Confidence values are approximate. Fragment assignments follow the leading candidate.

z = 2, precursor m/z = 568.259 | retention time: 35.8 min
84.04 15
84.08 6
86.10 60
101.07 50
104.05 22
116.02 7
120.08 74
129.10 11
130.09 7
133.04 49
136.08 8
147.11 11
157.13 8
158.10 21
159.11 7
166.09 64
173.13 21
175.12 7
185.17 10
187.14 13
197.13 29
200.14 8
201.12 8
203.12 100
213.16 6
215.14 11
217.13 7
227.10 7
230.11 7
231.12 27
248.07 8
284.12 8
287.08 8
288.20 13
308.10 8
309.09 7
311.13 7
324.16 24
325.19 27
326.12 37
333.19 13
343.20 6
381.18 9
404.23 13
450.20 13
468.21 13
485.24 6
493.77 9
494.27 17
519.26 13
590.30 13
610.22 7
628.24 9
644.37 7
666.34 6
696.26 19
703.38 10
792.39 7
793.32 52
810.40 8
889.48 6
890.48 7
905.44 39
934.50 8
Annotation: imm E-H2O = 84.04 | imm L/I = 86.10 | imm Q = 101.07 | imm F = 120.08 | imm C(cam) = 133.04 | y1 = 166.09 | a2 = 187.14 | b2-H2O = 197.13 | b2 = 215.14 | y2-H2O = 308.10 | PPE internal = 324.16 | b3-H2O = 325.19 | y2 = 326.12 | b3 = 343.20 | PPEG internal = 381.18 | PPEGS internal = 468.21 | PPEGSC[+57.0215] internal = 628.24 | b6 = 666.34 | y6 = 696.26 | b8-H2O = 792.39 | y7 = 793.32 | b8 = 810.40
Call: LTQPPEGSC[+57.0215]F
Posterior probability: 99%
Mods: carbamidomethylation on C9; Elemental formula: C49H74N12O17S; Theoretical neutral mass: 1134.5016 Da; Explained intensity: 52%; Bonds covered: 6 of 9; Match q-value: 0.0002; Protein match: UBC core domain-containing protein (PSYICH_LOCUS12463, A0A9P0D8U9); Location: 135-144; Protein's organism: Psylliodes chrysocephalus

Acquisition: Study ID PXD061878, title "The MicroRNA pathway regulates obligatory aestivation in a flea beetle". The sample under study is from Psylliodes chrysocephalus. Experimental condition: material: whole body, adult females (pool of 4). Protein digestion was performed with trypsin. The measurements used Q Exactive as the mass spectrometer and HCD for fragmentation.